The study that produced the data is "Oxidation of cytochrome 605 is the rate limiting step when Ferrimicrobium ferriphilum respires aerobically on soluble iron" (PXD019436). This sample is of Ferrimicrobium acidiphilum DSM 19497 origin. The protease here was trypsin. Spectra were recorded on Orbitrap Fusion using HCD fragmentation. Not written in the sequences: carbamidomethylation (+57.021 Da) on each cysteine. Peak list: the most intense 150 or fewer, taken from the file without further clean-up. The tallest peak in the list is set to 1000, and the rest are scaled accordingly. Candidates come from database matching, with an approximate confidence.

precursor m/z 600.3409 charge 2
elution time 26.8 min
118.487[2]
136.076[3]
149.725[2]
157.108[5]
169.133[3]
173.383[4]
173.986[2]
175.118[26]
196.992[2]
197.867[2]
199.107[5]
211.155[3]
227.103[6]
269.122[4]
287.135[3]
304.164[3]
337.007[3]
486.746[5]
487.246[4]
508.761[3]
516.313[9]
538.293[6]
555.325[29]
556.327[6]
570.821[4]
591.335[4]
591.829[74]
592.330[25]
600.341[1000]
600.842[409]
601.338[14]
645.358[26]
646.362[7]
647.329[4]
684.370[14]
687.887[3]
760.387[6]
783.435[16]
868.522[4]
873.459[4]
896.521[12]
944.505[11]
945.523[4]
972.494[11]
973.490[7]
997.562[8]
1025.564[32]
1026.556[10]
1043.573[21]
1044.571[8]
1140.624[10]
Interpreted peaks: 175.118 -> y1 | 304.164 -> y2 | 516.313 -> y4 | 645.358 -> y5 | 760.387 -> y6 | 944.505 -> y8 | 1043.573 -> y9 | 555.325 -> b5 | 684.370 -> b6 | 783.435 -> b7 | 896.521 -> b8 | 1025.564 -> b9 | 157.108 -> y1-H2O | 287.135 -> y2-NH3 | 538.293 -> b5-NH3 | 868.522 -> a8 | 997.562 -> a9 | 591.335 -> precursor-H2O++ | 591.829 -> precursor-NH3++ | 600.341 -> precursor++ | 556.327 -> b5 iso1 | 592.330 -> precursor-NH3++ iso1 | 600.842 -> precursor++ iso1 | 646.362 -> y5 iso1 | 1044.571 -> y9 iso1
Best match: RVAIDEVIER
Probability correct: 99%
PTMs: none | Molecular formula: C51H90N16O17 | Theoretical neutral mass: 1198.6670 Da | Bond coverage: 8 of 9 | Taxon: Ferrimicrobium acidiphilum | Order not shown by the fragments: A3-I4